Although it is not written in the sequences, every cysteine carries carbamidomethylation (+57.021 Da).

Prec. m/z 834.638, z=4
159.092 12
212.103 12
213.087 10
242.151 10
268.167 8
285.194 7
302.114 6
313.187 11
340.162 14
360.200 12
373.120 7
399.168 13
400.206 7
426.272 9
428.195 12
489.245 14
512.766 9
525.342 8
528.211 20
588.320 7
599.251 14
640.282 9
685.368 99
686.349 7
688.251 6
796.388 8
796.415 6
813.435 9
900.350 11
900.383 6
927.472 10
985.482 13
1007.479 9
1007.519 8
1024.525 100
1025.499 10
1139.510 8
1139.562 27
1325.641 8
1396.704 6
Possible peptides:
- ALGALVDNCAPGLCPDWEAWDPNQPVENAR (90%)
Modified residues: only the fixed ones
Matched intensity: 82%
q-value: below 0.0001
From protein: Filamin-C (FLNC, Q14315)
Location: 190-219
Taxon: Homo sapiens
Ions assigned: y3 +NAR at 360.200 | y4 +E at 489.245 | y5 +V at 588.320 | y6 +P at 685.368 | y7 +Q at 813.435 | y8 +N at 927.472 | y9 +P at 1024.525 | y9++ at 512.766 | y11 +WD at 1325.641 | b3 +ALG at 242.151 | b4 +A at 313.187 | b5 +L at 426.272 | b6 +V at 525.342 | b10 at 985.482 | b12 +PG at 1139.562 | a4 at 285.194 | int. PN at 212.103 | int. PD at 213.087 | int. PGL at 268.167 | int. DW at 302.114 | int. PNQ at 340.162 | int. CPD at 373.120 | int. PDW at 399.168 | int. PDWE at 528.211 | int. PDWEA at 599.251 | int. PGLCPD at 640.282 | immonium W at 159.092

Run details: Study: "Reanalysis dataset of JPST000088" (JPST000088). The analysed material came from Homo sapiens. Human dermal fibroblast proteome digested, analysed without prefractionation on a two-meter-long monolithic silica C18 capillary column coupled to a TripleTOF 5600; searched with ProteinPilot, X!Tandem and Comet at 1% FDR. enzyme=trypsin. The instrument was TripleTOF 5600.